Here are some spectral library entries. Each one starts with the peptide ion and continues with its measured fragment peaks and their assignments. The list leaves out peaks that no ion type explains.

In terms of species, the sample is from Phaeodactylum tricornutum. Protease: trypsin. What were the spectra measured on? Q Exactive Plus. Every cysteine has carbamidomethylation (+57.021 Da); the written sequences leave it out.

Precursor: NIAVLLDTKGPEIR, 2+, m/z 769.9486
299.171  100 [b3], 228.134  91 [b2]
200.139  82 [a2], 1141.657  61 [y10]
1028.575  56 [y9], 915.489  47 [y8]
571.321  44 [y5], 398.239  40 [b4]
800.460  40 [y7], 175.119  33 [y1]
1311.764  30 [y12], 1240.723  27 [y11]
288.202  24 [y2], 143.118  17 [int AV-CO]
656.390  16 [y12++], 171.112  13 [int AV]
511.323  12 [b5], 284.196  12 [int IAV]
227.176  12 [int LL], 699.414  12 [y6]
185.165  11 [int VL-CO], 199.180  10 [int LL-CO]
243.132  10 [int EI], 213.159  9 [int VL]
186.123  8 [int KG], 215.138  8 [int EI-CO]
514.295  7 [y4], 271.176  7 [a3]
282.144  7 [b3-NH3], 158.092  6 [y1-NH3]
Confidence: firm, 99%